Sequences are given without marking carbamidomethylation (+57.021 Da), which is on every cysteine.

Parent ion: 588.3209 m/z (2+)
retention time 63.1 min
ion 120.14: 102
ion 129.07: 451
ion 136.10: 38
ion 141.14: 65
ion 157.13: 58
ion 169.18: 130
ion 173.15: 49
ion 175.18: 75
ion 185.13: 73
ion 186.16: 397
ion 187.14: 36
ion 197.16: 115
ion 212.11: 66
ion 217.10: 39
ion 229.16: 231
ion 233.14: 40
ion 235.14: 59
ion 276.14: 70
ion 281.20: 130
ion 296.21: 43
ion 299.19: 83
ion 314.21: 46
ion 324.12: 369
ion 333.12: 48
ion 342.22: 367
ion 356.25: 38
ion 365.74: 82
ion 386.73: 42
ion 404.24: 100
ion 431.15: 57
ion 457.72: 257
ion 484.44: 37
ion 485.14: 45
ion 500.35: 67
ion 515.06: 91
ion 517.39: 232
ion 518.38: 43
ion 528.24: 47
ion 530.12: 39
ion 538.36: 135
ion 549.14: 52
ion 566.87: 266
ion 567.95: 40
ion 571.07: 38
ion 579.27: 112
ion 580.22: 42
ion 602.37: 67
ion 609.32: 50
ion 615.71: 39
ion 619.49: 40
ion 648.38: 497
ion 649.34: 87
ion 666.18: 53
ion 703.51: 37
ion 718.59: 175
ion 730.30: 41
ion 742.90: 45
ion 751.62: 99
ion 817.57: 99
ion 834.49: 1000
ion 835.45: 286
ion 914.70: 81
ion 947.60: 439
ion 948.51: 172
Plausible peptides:
1) (+43.01)-GKLWMLQTR (moderate, 80%)
Neutral mass: 1174.627 Da
Assignments: 157.13 is y1-H2O, 175.18 is y1, 212.11 is b2-NH3, 229.16 is b2, 276.14 is y2, 314.21 is a3, 342.22 is b3, 404.24 is y3, 517.39 is y4, 518.38 is y4 isotope, 528.24 is b4, 538.36 is y8 2+, 579.27 is precursor-H2O 2+, 648.38 is y5, 649.34 is y5 isotope, 834.49 is y6, 835.45 is y6 isotope, 947.60 is y7, 948.51 is y7 isotope

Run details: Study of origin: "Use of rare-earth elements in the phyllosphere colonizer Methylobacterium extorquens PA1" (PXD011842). The origin of the sample is Methylorubrum extorquens PA1. Recorded for this sample: strain: PA1; material: bacterial cells. Enzyme used for proteolysis: trypsin. Acquired on Orbitrap Fusion with HCD. The fragment scans are low resolution (about ±0.5 m/z).